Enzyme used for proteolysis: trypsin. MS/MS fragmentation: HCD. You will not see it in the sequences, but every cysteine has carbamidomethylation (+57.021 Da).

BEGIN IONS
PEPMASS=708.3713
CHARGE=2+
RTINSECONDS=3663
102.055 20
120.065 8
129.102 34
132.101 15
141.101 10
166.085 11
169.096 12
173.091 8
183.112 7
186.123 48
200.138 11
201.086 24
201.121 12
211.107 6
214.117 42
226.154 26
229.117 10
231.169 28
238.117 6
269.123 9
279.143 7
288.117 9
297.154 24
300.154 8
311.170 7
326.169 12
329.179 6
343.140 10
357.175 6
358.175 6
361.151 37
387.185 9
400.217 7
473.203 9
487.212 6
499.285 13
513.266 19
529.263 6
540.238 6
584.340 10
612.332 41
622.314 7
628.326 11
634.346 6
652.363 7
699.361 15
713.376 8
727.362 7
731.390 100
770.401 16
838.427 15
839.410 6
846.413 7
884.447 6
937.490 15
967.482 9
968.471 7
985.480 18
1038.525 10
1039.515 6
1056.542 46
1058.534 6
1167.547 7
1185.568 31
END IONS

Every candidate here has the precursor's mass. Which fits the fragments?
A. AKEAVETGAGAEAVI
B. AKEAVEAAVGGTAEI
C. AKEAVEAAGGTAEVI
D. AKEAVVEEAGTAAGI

(C)
Matched b and y ions per candidate: 9 for A, 8 for B, 11 for C and 5 for D.

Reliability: very strong, 99%
Fragment annotation:
- 102.055: immonium E
- 132.101: y1
- 183.112: b2-NH3
- 200.138: b2
- 231.169: y2
- 300.154: EAV internal
- 311.170: b3-H2O
- 329.179: b3
- 400.217: b4
- 499.285: b5
- 628.326: b6
- 699.361: b7
- 770.401: b8
- 884.447: b10
- 967.482: b11-H2O
- 968.471: b11-NH3
- 1038.525: b12-H2O
- 1167.547: b13-H2O
- 1185.568: b13